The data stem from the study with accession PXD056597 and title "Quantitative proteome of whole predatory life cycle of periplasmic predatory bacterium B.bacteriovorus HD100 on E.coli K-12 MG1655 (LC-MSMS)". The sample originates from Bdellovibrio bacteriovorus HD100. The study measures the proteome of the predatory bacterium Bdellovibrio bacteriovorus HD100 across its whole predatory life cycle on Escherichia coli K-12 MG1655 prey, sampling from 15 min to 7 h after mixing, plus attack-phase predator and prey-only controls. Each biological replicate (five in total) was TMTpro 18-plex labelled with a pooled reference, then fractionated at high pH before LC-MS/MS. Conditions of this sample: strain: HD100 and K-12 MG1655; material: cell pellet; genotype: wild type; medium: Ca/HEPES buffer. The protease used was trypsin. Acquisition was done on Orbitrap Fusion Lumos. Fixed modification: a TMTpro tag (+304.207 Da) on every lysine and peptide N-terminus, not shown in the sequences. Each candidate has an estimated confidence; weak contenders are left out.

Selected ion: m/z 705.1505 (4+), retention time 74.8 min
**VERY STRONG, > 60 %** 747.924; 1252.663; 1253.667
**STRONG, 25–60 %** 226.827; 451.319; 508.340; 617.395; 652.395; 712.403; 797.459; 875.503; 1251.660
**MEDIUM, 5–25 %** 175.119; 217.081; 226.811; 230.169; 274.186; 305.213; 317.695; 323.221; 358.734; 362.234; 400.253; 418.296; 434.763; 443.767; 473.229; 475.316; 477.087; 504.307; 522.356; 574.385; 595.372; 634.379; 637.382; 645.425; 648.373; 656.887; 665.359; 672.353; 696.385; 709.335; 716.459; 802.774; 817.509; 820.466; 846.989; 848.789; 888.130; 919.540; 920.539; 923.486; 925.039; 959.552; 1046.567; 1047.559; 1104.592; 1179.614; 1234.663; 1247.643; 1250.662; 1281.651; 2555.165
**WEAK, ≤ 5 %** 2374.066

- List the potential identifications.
  QAIPLIMSHQAVVGVSETGSGK
P(correct): 99%
Could also be: none

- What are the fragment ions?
  305.21 is whole tag | 317.70 is y4-H2O++ | 451.32 is y1 | 504.31 is b2 | 508.34 is y2 | 595.37 is y3 | 617.40 is b3 | 634.38 is y4-H2O | 648.37 is b9++ | 652.40 is y4 | 712.40 is b10++ | 747.92 is b11++ | 797.46 is b12++ | 846.99 is b13++ | 875.50 is b14++ | 925.04 is b15++ | 959.55 is b16-H2O++